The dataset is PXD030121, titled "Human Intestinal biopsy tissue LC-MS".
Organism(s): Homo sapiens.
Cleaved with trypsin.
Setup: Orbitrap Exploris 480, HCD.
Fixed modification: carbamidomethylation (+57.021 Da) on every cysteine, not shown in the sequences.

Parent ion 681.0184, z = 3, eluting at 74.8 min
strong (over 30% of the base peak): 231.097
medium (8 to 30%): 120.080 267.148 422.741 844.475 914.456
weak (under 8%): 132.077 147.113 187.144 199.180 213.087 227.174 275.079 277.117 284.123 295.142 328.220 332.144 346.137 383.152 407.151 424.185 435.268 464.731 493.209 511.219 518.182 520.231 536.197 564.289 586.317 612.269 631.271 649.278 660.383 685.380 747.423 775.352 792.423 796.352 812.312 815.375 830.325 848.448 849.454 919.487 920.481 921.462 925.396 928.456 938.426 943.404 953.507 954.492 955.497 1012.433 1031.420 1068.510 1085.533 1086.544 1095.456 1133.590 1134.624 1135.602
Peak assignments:
y1 +K 147.113
y6 660.383
y7 +S 747.423
y8 +P 844.475
y8^2 422.741
y11^2 +PGE 564.289
b5 586.317
b6 +V 685.380
b8 +ND 914.456
b10 +PG 1068.510
y9-18 955.497
Imm-F 120.080
Best match: VPFLEVNDPGEPSGLETLK, very likely, 90%
Mods: none
Molecular formula: C92H145N21O31
Error: -4.0 ppm
Share of listed intensity explained: 21%
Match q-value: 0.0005
Protein: Sulfotransferase 1A3 (SULT1A3, P0DMM9)
Position in protein: 79-97
Taxon: Homo sapiens
Residues whose order the peaks leave open: V1-E5, N7-D8, P9-G10, G14-L18